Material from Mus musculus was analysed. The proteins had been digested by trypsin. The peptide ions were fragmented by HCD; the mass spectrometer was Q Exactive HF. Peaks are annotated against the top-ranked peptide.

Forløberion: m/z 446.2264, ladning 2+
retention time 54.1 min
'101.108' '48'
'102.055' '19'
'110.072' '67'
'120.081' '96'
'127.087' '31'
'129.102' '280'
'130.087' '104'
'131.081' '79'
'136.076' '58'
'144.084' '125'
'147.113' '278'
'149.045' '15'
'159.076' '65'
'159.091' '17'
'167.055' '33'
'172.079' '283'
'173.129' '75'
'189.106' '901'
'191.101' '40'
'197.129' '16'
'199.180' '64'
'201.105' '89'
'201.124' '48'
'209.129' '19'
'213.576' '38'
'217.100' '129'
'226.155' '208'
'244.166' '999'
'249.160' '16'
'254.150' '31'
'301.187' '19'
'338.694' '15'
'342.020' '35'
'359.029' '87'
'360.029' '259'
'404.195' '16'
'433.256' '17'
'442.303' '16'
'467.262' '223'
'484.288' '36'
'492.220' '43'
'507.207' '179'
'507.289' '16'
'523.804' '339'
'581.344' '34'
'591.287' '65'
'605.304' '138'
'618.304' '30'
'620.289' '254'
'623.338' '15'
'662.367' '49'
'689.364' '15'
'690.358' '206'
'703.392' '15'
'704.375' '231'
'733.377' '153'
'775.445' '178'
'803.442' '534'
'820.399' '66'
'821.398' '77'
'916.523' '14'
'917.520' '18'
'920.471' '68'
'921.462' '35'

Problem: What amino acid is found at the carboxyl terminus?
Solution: Residue: lysine (K).

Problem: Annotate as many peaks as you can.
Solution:
101.108: K immonium
129.102: y1-H2O
130.087: y1-NH3
131.081: a2
147.113: y1
159.076: b2
226.155: y2-H2O
244.166: y2
254.150: b3-H2O
301.187: y3
404.195: y4
507.207: y5
620.289: y6
733.377: y7
820.399: y8

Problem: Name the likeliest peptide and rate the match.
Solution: ASLLCCGPK (0.99)

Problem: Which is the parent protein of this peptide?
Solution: Ribonuclease kappa (Rnasek, Q8K3C0), residues 2 to 10.